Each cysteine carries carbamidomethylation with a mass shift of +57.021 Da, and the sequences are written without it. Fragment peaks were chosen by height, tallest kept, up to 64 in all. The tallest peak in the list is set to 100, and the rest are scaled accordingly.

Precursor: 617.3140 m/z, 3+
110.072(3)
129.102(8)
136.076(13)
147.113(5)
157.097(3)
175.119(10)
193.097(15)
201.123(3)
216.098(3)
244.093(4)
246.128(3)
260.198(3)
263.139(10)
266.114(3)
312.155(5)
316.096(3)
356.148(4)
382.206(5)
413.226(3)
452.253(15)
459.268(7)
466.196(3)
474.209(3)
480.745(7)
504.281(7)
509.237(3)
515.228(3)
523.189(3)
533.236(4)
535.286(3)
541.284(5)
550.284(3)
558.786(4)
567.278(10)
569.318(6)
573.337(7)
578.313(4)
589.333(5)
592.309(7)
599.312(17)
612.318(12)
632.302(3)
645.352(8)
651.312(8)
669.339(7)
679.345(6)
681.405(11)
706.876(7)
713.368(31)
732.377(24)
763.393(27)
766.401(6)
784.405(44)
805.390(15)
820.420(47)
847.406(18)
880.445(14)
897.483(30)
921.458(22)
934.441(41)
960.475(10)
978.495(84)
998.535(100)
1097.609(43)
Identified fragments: y1 +R 175.12, y3 +HT 413.23, y4 +Q 541.28, y5 +A 612.32, y6 +T 713.37, y7 +A 784.41, y8 +L 897.48, y9 +T 998.54, y10 +V 1097.61, y7-H2O 766.40, a2 193.10, int. GGT 216.10, Imm-H 110.07, Imm-Y 136.08
Sequence: GYGGGTM(ox)LVTLATAQHTR (0.99)
Modifications: oxidation on M7
Molecular formula: C78H128N24O26S
Theoretical neutral mass: 1848.9152 Da
Explained intensity: 37%
Backbone bonds with an ion: 9 of 17
Protein: MalT-like TPR region domain-containing protein (PPAR00522_LOCUS16851, A0A7S0YML5)
Order not fixed by the main ion series: G1-L8, H16-T17

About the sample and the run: organism=Polytomella sp. SAG 198.80. Experimental condition: strain: SAG 198.80; material: cells; medium: HBP medium with butyrate (1 gC/L); time: exponential growth phase. The proteins had been digested by trypsin. Instrument for these spectra: Q Exactive HF.